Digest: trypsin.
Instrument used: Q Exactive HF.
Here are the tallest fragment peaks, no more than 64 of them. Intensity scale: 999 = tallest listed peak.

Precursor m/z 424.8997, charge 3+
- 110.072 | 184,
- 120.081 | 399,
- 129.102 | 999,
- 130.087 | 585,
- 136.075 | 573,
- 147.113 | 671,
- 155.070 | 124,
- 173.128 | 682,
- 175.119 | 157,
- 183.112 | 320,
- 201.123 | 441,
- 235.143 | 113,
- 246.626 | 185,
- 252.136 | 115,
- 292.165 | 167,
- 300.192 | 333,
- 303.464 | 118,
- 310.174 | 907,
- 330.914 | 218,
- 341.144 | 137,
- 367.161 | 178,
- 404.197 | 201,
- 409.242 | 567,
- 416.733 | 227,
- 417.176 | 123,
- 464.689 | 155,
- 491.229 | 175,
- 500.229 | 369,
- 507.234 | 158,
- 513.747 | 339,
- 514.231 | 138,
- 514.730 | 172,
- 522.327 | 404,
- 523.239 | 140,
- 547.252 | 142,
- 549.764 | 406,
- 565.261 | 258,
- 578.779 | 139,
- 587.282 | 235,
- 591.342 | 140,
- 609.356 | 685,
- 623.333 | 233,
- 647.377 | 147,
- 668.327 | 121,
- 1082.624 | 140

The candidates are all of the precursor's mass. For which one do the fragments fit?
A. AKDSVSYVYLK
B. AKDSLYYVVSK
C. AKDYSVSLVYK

AKDYSVSLVYK, candidate C. Count of matched b and y ions: 2 for A, 1 for B and 6 for C.

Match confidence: 99%
Peak annotations: 129.102 = y1-H2O, 130.087 = y1-NH3, 136.075 = imm Y, 147.113 = y1, 183.112 = b2-NH3, 292.165 = y2-H2O, 300.192 = int VSL, 310.174 = y2, 409.242 = y3, 522.327 = y4, 547.252 = b5-H2O, 565.261 = b5, 591.342 = y5-H2O, 609.356 = y5